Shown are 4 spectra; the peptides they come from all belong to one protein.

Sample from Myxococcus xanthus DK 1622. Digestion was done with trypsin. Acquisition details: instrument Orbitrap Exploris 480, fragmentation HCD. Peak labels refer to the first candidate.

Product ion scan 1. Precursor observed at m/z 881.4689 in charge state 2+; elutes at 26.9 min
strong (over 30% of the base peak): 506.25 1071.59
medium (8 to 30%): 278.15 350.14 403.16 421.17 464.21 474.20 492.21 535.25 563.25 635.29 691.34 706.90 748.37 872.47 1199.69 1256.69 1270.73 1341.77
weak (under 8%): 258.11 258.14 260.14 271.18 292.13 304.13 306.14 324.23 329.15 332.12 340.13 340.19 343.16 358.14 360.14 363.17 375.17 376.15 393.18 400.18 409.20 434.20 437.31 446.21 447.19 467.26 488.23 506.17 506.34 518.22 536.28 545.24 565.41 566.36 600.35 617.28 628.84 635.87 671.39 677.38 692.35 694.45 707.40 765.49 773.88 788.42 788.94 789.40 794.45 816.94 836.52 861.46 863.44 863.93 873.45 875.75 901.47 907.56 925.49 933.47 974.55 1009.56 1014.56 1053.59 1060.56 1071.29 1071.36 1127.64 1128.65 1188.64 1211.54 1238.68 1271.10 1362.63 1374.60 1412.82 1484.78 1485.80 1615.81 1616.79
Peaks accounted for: 1071.59 -> y9 | 506.25 -> y4 | 872.47 -> prec-H2O(2+) | 1256.69 -> b12 | 563.25 -> b6 | 1199.69 -> y10 | 1270.73 -> y11 | 278.15 -> y2 | 474.20 -> b5-H2O | 492.21 -> b5 | 350.14 -> b3 | 1341.77 -> y12 | 403.16 -> b4-H2O | 535.25 -> a6 | 464.21 -> a5 | 748.37 -> y6 | 635.29 -> y5 | 421.17 -> b4 | 691.34 -> b7 | 706.90 -> y13(2+) | 332.12 -> b3-H2O | 545.24 -> b6-H2O | 566.36 -> int. PIILE | 1127.64 -> b11 | 861.46 -> y7 | 1014.56 -> b10 | 816.94 -> y15(2+) | 1484.78 -> b14 | 363.17 -> int. GYAA | 617.28 -> y5-H2O | 628.84 -> b12(2+) | 901.47 -> b9 | 671.39 -> y12(2+) | 360.14 -> int. PMM | 1238.68 -> b12-H2O | 292.13 -> int. GYA | 271.18 -> int. AAK | 324.23 -> int. PII | 677.38 -> b13(2+) | 600.35 -> y10(2+) | 260.14 -> y2-H2O | 409.20 -> y3 | 393.18 -> a4 | 1615.81 -> b15 | 488.23 -> y4-H2O | 437.31 -> int. PIIL | 306.14 -> int. YAA | 974.55 -> y8 | 1053.59 -> y9-H2O | 340.19 -> int. LEP | 635.87 -> y11(2+)
Hits:
  EGYAAAKPIILEPMMK | 99%

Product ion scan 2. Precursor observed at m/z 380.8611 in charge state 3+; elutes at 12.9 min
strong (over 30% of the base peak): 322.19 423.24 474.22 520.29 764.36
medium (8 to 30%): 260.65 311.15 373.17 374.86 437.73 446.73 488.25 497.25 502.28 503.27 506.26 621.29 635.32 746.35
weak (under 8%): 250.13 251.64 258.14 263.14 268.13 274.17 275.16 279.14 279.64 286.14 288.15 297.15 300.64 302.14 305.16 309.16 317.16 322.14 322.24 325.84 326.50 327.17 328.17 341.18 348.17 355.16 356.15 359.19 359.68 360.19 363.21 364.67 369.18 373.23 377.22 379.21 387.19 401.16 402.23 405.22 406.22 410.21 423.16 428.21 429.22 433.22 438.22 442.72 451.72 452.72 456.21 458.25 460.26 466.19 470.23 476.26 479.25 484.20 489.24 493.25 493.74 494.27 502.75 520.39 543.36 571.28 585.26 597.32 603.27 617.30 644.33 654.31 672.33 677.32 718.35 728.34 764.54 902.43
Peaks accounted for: 520.29 -> y4 | 423.24 -> y3 | 322.19 -> y2 | 764.36 -> y6 | 474.22 -> int. TKED | 260.65 -> y4(2+) | 497.25 -> y8(2+) | 621.29 -> b5 | 502.28 -> y4-H2O | 488.25 -> b4-H2O | 446.73 -> y7(2+) | 311.15 -> b5(2+) | 373.17 -> int. KED | 746.35 -> y6-H2O | 635.32 -> y5 | 374.86 -> prec-H2O(3+) | 437.73 -> y7-H2O(2+) | 506.26 -> b4 | 438.22 -> y7-NH3(2+) | 359.19 -> int. TKE | 305.16 -> y2-NH3 | 302.14 -> b5-H2O(2+) | 617.30 -> y5-H2O | 405.22 -> y3-H2O | 341.18 -> int. TKE-H2O | 309.16 -> y5-H2O(2+) | 355.16 -> int. KED-H2O | 377.22 -> b3 | 470.23 -> int. KEDP | 360.19 -> b3-NH3 | 359.68 -> b6(2+) | 258.14 -> int. KE | 251.64 -> y4-H2O(2+)
Hits:
  FTKEDPTFR | 99%

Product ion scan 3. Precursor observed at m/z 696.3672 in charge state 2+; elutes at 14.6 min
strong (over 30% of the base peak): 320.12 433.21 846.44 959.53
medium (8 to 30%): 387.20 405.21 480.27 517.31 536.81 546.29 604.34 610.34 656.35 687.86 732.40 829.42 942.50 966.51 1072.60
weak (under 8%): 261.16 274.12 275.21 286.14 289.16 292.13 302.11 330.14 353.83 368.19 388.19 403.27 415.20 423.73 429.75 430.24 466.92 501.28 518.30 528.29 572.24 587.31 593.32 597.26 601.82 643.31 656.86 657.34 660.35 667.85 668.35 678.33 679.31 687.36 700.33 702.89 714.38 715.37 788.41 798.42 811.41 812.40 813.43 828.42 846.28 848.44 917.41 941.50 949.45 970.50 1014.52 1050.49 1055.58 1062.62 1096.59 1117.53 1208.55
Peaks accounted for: 959.53 -> y8 | 846.44 -> y7 | 320.12 -> b3 | 433.21 -> b4 | 610.34 -> y10(2+) | 405.21 -> a4 | 480.27 -> y8(2+) | 829.42 -> y7-NH3 | 604.34 -> y5 | 732.40 -> y6 | 536.81 -> y9(2+) | 942.50 -> y8-NH3 | 1072.60 -> y9 | 687.86 -> prec-NH3(2+) | 517.31 -> y4 | 546.29 -> b5 | 518.30 -> a5 | 715.37 -> y6-NH3 | 261.16 -> int. FI | 423.73 -> y7(2+) | 275.21 -> y2 | 687.36 -> prec-H2O(2+) | 668.35 -> y11(2+)+i | 292.13 -> a3 | 714.38 -> y6-H2O | 1055.58 -> y9-NH3 | 643.31 -> b6-NH3 | 302.11 -> b3-H2O | 667.85 -> y11(2+) | 403.27 -> y3 | 1117.53 -> b10 | 828.42 -> y7-H2O | 528.29 -> y9-NH3(2+) | 330.14 -> int. NQS
Hits:
  GDFIINQSNQKK | 99%

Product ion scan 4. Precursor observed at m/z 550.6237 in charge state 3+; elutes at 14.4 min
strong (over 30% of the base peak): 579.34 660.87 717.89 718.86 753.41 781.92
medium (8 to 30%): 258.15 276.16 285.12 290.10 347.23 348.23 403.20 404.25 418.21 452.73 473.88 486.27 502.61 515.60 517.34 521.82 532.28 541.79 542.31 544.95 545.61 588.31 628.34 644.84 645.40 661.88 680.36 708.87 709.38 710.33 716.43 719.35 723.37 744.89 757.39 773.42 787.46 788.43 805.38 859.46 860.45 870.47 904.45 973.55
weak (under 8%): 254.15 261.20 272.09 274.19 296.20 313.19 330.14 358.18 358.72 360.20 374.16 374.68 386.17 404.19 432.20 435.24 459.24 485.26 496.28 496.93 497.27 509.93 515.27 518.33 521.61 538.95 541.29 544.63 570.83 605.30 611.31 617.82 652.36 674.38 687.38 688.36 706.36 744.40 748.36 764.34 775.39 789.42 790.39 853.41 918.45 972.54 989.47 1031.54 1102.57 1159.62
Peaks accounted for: 717.89 -> y12(2+) | 753.41 -> y13(2+) | 660.87 -> y11(2+) | 781.92 -> y14(2+) | 579.34 -> y10(2+) | 544.95 -> prec-NH3(3+) | 716.43 -> y6 | 709.38 -> y12-NH3(2+) | 276.16 -> y2 | 258.15 -> y2-H2O | 521.82 -> y9(2+) | 404.25 -> y3 | 502.61 -> y13(3+) | 744.89 -> y13-NH3(2+) | 517.34 -> y4 | 652.36 -> y11-NH3(2+) | 330.14 -> b4 | 544.63 -> prec-H2O(3+) | 744.40 -> y13-H2O(2+) | 521.61 -> y14(3+) | 358.72 -> y6(2+) | 570.83 -> y10-NH3(2+) | 313.19 -> int. AQL | 764.34 -> b7 | 432.20 -> b8(2+) | 374.16 -> b7-NH3(2+)
Hits:
  SGANYDRVAAQLKEK | 99%

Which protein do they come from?
Elongation factor G 1 (fusA1, Q1D9P5).

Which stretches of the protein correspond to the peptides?
SGANYDRVAAQLKEK (143-157), GDFIINQSNQKK (339-350), FTKEDPTFR (430-438), EGYAAAKPIILEPMMK (593-608).

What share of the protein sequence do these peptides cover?
That is 52 of 704 residues, so 7%.